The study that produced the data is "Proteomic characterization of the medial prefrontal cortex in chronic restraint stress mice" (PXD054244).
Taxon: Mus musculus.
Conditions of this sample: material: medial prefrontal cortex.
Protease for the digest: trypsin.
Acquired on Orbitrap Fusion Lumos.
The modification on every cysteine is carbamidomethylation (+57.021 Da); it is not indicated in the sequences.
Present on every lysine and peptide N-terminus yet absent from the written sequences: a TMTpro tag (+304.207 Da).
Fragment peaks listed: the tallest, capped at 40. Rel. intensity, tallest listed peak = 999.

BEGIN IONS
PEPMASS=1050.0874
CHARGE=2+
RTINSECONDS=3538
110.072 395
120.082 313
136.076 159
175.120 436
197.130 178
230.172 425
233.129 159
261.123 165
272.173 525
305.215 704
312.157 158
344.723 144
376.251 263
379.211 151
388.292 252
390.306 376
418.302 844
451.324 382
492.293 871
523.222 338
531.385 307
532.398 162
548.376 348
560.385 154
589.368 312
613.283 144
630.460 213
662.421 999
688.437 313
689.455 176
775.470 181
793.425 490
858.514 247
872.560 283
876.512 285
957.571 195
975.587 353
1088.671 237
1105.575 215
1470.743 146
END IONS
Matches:
#1 IIVMSFPVDSVDIGFR 90%
Modified residues: only the fixed ones; Monoisotopic mass: 2098.1457 Da; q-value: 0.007; Source protein: Auxilin (Dnajc6, Q80TZ3); Residues whose order the peaks leave open: M4-D9, S10-D12, G14-F15
Fragment annotation: y4 492.29; b1 418.30; intact tag 305.22; y7 793.43; y1 175.12; a1 390.31; immonium F 120.08; b2 531.39; b3 630.46; PVD internal 312.16; y3 379.21; PVDSVD internal 613.28